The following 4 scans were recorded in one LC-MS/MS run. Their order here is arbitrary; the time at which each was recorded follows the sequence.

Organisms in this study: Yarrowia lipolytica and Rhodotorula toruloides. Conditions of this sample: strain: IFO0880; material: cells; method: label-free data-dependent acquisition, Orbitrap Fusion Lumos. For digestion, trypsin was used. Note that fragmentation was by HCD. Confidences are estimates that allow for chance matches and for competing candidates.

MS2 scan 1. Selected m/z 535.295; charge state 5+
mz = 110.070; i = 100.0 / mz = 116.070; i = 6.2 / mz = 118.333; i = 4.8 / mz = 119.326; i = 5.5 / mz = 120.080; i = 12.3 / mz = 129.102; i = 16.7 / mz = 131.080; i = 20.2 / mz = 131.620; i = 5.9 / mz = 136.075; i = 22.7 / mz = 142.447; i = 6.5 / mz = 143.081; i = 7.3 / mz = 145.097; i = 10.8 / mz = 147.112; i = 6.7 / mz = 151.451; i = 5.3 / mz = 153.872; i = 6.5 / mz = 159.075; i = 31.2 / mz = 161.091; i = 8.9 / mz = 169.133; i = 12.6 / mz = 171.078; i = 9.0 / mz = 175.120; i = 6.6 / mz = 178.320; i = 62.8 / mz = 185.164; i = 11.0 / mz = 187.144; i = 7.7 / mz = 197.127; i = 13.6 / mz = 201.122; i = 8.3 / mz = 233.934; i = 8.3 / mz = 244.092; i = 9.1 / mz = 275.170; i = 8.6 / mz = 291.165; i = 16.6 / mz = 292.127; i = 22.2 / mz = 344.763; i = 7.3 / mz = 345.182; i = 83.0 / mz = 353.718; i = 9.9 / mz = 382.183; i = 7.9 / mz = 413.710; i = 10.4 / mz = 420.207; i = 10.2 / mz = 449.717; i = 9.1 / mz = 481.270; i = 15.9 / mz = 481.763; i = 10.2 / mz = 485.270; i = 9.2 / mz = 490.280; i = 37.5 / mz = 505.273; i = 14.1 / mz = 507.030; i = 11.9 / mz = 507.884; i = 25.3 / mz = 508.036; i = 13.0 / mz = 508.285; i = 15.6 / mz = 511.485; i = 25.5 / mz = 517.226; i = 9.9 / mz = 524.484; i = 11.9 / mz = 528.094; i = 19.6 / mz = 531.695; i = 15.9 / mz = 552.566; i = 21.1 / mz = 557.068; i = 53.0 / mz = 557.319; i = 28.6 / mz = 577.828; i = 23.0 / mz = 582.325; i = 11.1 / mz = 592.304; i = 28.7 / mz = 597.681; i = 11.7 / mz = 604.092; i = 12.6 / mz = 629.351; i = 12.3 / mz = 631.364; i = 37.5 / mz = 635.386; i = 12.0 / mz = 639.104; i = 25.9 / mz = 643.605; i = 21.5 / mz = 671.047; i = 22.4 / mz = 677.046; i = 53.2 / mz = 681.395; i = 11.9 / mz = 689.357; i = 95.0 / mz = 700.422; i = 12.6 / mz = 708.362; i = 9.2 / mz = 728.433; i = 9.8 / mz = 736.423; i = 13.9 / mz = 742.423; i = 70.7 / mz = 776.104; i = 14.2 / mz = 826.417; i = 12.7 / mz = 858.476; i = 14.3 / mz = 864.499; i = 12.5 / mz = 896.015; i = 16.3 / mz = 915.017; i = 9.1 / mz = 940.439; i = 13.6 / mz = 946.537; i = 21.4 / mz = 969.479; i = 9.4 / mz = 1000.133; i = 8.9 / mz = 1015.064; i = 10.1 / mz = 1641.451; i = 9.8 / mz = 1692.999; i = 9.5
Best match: TGTSTPVHTATTRPLVLLHPSTQTR
Probability: 99%
Identified fragments:
| m/z | ion |
|---|---|
| 175.120 | y1 |
| 505.273 | y4 |
| 592.304 | y5 |
| 689.357 | y6 |
| 345.182 | y6 2+ |
| 826.417 | y7 |
| 413.710 | y7 2+ |
| 681.395 | y12 2+ |
| 896.015 | y16 2+ |
| 597.681 | y16 3+ |
| 946.537 | y17 2+ |
| 631.364 | y17 3+ |
| 1015.064 | y18 2+ |
| 677.046 | y18 3+ |
| 742.423 | y20 3+ |
| 776.104 | y21 3+ |
| 159.075 | b2 |
| 858.476 | b17-H2O 2+ |
| 915.017 | b18-H2O 2+ |
| 131.080 | a2 |
| 531.695 | precursor-H2O 5+ |
| 169.133 | internal PV-CO |
| 197.127 | internal PV |
| 110.070 | H immonium |
tR = 47.9 min

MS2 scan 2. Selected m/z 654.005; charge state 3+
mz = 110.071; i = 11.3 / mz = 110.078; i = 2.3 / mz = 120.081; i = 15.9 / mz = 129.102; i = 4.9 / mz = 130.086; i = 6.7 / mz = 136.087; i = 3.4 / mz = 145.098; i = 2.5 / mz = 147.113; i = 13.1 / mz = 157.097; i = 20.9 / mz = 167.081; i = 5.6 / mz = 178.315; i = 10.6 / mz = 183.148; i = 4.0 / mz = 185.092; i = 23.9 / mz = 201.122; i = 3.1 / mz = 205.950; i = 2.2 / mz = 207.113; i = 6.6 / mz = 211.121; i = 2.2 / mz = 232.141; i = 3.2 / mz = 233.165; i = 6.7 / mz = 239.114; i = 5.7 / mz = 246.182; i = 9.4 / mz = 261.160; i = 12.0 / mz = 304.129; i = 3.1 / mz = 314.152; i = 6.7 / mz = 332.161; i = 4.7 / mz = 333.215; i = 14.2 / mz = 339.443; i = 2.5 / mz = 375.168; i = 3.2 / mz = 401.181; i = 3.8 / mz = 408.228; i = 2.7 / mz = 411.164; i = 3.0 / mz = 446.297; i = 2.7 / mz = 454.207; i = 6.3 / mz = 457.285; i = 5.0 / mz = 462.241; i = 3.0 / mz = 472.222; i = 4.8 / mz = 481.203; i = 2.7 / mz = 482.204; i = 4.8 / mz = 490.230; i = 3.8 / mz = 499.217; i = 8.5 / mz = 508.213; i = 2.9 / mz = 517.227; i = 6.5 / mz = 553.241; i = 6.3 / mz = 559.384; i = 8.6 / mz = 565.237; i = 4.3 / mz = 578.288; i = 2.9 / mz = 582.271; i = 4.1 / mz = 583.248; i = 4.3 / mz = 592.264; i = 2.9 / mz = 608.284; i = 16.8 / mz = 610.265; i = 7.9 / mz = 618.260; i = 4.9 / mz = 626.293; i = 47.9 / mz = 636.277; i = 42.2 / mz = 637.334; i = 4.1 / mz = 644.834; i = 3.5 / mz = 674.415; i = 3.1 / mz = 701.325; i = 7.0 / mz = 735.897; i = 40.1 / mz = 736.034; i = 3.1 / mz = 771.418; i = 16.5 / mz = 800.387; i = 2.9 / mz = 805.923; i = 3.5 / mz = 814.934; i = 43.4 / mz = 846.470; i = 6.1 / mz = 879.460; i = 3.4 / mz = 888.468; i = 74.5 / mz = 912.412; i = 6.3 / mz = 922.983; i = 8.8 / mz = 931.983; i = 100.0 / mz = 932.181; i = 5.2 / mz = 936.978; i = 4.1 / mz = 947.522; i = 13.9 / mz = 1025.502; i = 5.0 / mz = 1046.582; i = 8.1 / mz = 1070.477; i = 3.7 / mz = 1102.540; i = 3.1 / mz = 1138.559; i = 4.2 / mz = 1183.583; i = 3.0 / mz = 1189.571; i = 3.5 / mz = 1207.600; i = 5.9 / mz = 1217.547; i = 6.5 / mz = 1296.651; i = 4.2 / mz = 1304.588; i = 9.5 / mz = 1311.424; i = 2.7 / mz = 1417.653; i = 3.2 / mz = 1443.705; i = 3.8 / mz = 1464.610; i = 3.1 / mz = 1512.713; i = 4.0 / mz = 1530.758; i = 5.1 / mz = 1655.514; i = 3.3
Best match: PSFSAPALREDDDLLSVK
Probability: 99%
Identified fragments:
| m/z | ion |
|---|---|
| 147.113 | y1 |
| 246.182 | y2 |
| 333.215 | y3 |
| 446.297 | y4 |
| 559.384 | y5 |
| 674.415 | y6 |
| 735.897 | y13 2+ |
| 814.934 | y15 2+ |
| 888.468 | y16 2+ |
| 931.983 | y17 2+ |
| 185.092 | b2 |
| 332.161 | b3 |
| 490.230 | b5 |
| 771.418 | b8 |
| 701.325 | b13 2+ |
| 129.102 | y1-H2O |
| 130.086 | y1-NH3 |
| 805.923 | y15-H2O 2+ |
| 879.460 | y16-H2O 2+ |
| 922.983 | y17-H2O 2+ |
| 167.081 | b2-H2O |
| 314.152 | b3-H2O |
| 401.181 | b4-H2O |
| 472.222 | b5-H2O |
| 157.097 | a2 |
| 201.122 | internal LS |
| 120.081 | F immonium |
tR = 67.2 min

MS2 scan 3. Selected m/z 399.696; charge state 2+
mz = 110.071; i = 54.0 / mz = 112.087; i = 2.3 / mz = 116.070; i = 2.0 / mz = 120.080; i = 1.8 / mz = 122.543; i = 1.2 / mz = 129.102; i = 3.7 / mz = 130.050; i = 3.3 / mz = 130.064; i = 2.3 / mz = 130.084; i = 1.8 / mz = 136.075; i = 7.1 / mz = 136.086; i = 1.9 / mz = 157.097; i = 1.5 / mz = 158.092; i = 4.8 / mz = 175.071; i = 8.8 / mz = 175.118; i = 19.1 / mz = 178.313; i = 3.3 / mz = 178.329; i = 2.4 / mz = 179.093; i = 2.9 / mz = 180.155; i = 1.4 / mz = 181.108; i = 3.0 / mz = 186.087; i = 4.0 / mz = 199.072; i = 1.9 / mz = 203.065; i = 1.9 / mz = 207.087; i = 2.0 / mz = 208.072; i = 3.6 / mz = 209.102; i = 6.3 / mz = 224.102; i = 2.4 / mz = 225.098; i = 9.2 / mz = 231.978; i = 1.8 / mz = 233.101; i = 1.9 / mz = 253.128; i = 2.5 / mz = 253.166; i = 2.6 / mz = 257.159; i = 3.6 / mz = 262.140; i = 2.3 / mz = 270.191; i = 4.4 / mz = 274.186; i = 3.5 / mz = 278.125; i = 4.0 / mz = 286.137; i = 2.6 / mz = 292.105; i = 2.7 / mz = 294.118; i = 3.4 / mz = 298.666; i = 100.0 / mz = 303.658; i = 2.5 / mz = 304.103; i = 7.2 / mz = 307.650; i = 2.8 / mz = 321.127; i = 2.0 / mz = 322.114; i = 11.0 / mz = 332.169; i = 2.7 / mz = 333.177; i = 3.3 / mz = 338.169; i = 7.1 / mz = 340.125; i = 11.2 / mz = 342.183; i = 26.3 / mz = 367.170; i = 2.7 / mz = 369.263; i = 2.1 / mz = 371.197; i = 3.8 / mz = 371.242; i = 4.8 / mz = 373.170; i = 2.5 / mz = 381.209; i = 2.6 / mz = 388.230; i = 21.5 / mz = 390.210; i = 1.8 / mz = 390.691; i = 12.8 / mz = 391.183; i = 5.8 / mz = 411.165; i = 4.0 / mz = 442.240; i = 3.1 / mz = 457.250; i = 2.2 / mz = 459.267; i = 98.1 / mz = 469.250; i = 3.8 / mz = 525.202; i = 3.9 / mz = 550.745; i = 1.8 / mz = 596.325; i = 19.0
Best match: DSHANVR
Probability: 99%
Identified fragments:
| m/z | ion |
|---|---|
| 175.118 | y1 |
| 274.186 | y2 |
| 388.230 | y3 |
| 459.267 | y4 |
| 596.325 | y5 |
| 298.666 | y5 2+ |
| 342.183 | y6 2+ |
| 203.065 | b2 |
| 340.125 | b3 |
| 411.165 | b4 |
| 525.202 | b5 |
| 158.092 | y1-NH3 |
| 257.159 | y2-NH3 |
| 442.240 | y4-NH3 |
| 333.177 | y6-H2O 2+ |
| 322.114 | b3-H2O |
| 175.071 | a2 |
| 390.691 | precursor-H2O 2+ |
| 391.183 | precursor-NH3 2+ |
| 181.108 | internal HA-CO |
| 186.087 | internal AN |
| 207.087 | internal SH-H2O |
| 209.102 | internal HA |
| 225.098 | internal SH |
| 110.071 | H immonium |
| 112.087 | R-NH3 immonium |
tR = 26.6 min

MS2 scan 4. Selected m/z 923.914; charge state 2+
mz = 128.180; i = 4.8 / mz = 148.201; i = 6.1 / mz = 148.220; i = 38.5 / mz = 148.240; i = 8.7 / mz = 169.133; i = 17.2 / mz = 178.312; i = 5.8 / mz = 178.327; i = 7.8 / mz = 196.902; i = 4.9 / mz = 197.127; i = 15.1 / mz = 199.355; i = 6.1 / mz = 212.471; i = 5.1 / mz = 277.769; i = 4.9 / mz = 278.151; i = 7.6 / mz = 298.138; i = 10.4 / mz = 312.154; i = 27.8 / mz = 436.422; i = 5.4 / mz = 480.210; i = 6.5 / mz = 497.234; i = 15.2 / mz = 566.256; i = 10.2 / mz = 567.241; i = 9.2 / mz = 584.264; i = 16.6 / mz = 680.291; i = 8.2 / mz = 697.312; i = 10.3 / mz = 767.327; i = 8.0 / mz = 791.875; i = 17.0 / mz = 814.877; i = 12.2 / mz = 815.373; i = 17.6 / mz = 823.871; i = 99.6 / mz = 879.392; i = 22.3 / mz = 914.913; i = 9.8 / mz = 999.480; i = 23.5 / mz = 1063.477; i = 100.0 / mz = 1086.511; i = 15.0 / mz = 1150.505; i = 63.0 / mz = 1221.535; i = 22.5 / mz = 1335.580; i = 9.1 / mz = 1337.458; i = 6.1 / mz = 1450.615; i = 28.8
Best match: AEPVDNASPSPM[Oxidation]LEDMK
Probability: 90%
Identified fragments:
| m/z | ion |
|---|---|
| 278.151 | y2 |
| 879.392 | y7 |
| 1063.477 | y9 |
| 1150.505 | y10 |
| 1221.535 | y11 |
| 1335.580 | y12 |
| 1450.615 | y13 |
| 823.871 | y15 2+ |
| 298.138 | b3 |
| 697.312 | b7 |
| 999.480 | y9-CH4SO |
| 1086.511 | y10-CH4SO |
| 567.241 | y10-NH3 2+ |
| 791.875 | y15-CH4SO 2+ |
| 814.877 | y15-H2O 2+ |
| 680.291 | b7-NH3 |
| 767.327 | b8-NH3 |
| 914.913 | precursor-H2O 2+ |
| 169.133 | internal PV-CO |
| 197.127 | internal PV |
| 312.154 | internal PVD |
| 497.234 | internal PVDNA |
| 584.264 | internal PVDNAS |
| 815.373 | y15-H2O 2+ isotope |
tR = 45.5 min